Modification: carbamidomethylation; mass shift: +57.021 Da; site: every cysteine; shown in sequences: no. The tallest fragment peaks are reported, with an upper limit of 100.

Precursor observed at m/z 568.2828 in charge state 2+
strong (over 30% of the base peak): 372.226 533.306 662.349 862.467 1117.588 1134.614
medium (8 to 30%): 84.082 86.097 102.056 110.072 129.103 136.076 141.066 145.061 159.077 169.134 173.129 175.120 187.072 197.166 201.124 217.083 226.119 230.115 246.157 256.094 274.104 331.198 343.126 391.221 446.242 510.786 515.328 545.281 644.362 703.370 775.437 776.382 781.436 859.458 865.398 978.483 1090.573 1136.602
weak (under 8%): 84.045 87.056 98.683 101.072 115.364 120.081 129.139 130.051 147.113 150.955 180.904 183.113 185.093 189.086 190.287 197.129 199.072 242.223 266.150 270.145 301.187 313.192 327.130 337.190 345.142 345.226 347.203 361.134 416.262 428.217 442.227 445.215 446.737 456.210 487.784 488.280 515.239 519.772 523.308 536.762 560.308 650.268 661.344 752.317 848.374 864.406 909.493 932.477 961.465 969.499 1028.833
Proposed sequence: SGESLESTVAR (99%)
PTMs: none; Molecular formula: C45H78N14O20; Calculated mass: 1134.5517 Da; Mass error: -0.6 ppm; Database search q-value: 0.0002; From protein: Fatty acid synthase subunit alpha (SMACR_00841, A0A8S8ZM27); Protein positions: 1278-1288; Observed mass: 1134.551 Da; Stretches of unproven order: S1-G2, S7-T8
Peak identities:
  84.045 imm. E-H2O
  86.097 imm. L/I
  102.056 imm. E
  145.061 b2
  175.120 y1
  246.157 y2
  256.094 b3-H2O
  274.104 b3
  343.126 b4-H2O
  345.226 y3
  361.134 b4
  456.210 b5-H2O
  533.306 y5
  662.349 y6
  775.437 y7
  862.467 y8

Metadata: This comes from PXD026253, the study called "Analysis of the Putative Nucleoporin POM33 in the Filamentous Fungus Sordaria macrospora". The material is from Sordaria macrospora. Experimental condition: material: mycelium; medium: biomalt maize medium (BMM), liquid; time: 3 days growth; extract: anti-TagRFP-T pulldown, in-gel tryptic digest. The digest was prepared with trypsin. Data acquired on Q Exactive HF. Fragment m/z values are singly charged equivalents where a charge could be assigned, and as recorded otherwise.